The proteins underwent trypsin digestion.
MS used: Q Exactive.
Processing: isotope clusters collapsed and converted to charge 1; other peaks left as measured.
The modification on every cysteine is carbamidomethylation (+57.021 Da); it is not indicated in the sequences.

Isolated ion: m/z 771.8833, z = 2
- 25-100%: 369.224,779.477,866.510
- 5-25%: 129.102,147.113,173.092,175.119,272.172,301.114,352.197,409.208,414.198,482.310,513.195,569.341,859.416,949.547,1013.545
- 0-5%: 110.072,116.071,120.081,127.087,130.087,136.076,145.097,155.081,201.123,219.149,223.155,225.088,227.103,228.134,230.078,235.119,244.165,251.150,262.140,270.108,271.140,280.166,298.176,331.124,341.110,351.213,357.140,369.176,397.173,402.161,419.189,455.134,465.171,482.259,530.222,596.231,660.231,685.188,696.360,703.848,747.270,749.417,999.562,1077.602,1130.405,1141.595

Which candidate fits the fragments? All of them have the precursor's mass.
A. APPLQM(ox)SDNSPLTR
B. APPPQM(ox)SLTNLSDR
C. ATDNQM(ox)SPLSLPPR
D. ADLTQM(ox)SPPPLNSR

C.

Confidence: 99%
Peaks accounted for: 145.097 a2 | 155.081 b2-H2O | 173.092 b2 | 175.119 y1 | 201.123 int LS | 230.078 int DN | 270.108 b3-H2O | 272.172 y2 | 280.166 int SPL-H2O | 298.176 int SPL | 331.124 int TDN | 351.213 y3-H2O | 352.197 y3-NH3 | 369.224 y3 | 402.161 b4 | 482.310 y4 | 513.195 b5-NH3 | 530.222 b5 | 569.341 y5 | 660.231 b6-NH3 | 779.477 y7 | 866.510 y8 | 949.547 y9-CH4SO | 1013.545 y9 | 1077.602 y10-CH4SO | 1141.595 y10